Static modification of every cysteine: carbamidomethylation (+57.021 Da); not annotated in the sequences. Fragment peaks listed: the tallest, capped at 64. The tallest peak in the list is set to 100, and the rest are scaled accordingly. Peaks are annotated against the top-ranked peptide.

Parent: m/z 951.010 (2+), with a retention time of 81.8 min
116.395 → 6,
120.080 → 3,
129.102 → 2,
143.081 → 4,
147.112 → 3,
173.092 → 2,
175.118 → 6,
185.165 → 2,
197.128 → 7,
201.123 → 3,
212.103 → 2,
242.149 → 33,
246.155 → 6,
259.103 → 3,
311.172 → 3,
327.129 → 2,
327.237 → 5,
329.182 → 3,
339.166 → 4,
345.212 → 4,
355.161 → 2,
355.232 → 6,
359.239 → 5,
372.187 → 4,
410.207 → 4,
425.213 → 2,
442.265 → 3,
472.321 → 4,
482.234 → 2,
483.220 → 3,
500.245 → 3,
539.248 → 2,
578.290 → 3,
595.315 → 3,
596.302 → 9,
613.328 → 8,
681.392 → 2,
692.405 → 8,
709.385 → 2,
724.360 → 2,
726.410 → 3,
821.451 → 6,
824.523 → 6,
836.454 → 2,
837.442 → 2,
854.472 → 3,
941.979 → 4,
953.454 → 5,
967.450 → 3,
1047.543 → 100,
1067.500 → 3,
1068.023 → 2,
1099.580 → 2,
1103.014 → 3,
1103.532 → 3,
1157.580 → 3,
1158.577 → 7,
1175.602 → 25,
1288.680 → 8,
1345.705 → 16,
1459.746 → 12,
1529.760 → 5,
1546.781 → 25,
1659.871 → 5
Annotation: b2 143.081, y1 175.118, internal IS 201.123, b3 242.149, y2 246.155, internal SNG 259.103, a4 327.237, internal QPE 355.161, b4 355.232, y3 359.239, internal ISNG 372.187, b5 442.265, y4 472.321, b7-18 595.315, b7-17 596.302, b7 613.328, y6 692.405, b8-17 709.385, b8 726.410, y7 821.451, b9-18 836.454, b9-17 837.442, b9 854.472, y9 1047.543, y10-18 1157.580, y10-17 1158.577, y10 1175.602, y11 1288.680, y12 1345.705, y13 1459.746, y14-17 1529.760, y14 1546.781, y15 1659.871
Best match: AAVISNGLQPEEGYLLAR
How sure: 99%
Modifications: none | Chemical formula: C84H137N23O27 | Monoisotopic mass: 1900.0054 Da | Intensity explained: 78% | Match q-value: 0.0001 | Protein: SOUL heme-binding protein (AXG93_411s1090, A0A176VGZ4) | Position in protein: 362-379 | Protein's organism: Marchantia polymorpha | Order not shown by the fragments: P10-E11, G13-Y14

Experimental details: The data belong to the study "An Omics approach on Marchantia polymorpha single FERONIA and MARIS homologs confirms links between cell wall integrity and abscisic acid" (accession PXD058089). The sample originates from Marchantia polymorpha. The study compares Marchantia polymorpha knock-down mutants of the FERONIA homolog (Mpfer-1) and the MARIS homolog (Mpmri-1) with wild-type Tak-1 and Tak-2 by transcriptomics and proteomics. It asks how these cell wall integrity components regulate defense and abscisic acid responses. The sample: run type: fraction series; material: thallus with rhizoids; pooled conditions: Tak-1, Tak-2, Mpfer-1, Mpmri-1; extract: strong cation exchange fractionation; fraction: SCX fraction 5. Protease: trypsin. Run on Q Exactive Plus, fragmented with HCD.